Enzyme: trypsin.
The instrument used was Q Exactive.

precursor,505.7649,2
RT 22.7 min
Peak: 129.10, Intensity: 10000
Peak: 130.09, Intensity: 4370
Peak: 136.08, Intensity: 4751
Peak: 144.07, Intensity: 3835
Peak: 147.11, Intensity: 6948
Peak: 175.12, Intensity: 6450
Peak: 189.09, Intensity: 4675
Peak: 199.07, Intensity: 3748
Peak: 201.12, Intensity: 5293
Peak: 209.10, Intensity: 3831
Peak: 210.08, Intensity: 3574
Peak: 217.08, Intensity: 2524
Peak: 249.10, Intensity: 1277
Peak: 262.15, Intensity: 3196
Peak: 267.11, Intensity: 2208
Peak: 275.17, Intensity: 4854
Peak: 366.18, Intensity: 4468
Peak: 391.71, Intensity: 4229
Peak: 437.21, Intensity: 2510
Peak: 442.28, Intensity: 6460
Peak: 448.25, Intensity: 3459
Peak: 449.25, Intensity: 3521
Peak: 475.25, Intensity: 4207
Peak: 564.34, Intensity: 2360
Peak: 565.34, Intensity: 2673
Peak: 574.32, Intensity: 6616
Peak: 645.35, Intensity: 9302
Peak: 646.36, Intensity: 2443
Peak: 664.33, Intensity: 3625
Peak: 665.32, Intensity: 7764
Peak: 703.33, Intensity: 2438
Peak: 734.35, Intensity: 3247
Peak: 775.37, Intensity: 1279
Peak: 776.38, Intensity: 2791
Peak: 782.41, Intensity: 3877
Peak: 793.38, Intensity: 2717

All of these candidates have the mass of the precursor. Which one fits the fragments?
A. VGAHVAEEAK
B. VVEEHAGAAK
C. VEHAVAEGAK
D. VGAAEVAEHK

(C)
Tally of matched b and y ions: 3 for A, 3 for B, 10 for C and 1 for D.

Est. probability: 99%
Identified fragments: y1 147.11 | y3 275.17 | y5 475.25 | y6 574.32 | y7 645.35 | y8 782.41 | y8++ 391.71 | b3 366.18 | b4 437.21 | b8 793.38 | y1-H2O 129.10 | y1-NH3 130.09 | b8-H2O 775.37 | a2 201.12 | internal HA 209.10 | internal EH-H2O 249.10 | internal EH 267.11